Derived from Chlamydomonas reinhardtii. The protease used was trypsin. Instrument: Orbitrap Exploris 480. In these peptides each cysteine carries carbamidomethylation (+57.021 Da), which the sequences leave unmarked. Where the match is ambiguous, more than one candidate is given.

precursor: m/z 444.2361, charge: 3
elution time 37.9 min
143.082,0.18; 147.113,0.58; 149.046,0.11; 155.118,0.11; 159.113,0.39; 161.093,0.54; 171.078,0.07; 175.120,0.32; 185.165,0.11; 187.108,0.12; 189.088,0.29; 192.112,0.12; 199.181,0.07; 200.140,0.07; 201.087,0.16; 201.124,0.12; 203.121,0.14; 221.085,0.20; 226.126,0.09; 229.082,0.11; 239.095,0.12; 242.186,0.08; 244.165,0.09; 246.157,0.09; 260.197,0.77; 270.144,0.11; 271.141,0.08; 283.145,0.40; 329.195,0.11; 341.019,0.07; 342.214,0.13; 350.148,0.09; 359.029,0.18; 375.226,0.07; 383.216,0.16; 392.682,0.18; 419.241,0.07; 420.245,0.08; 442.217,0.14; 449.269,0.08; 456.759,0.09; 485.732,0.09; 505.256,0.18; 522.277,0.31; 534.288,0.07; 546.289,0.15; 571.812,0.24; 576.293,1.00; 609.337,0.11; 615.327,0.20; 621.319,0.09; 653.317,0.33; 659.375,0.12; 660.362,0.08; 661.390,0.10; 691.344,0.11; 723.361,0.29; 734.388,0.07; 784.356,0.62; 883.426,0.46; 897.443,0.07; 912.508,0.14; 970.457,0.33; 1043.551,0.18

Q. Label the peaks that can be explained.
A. 260.197: y2 | 147.113: y1 | 161.093: a2 | 522.277: y8 2+ | 189.088: b2 | 571.812: y9 2+ | 615.327: y10 2+ | 1043.551: y8 | 912.508: y7 | 270.144: b3-H2O | 609.337: y5 | 350.148: int(PHD) | 456.759: y7 2+ | 242.186: y2-H2O | 375.226: y3 | 534.288: int(VMFR) | 171.078: b2-H2O

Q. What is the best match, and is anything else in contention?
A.
#1 TSVMFRPHDIK [99%]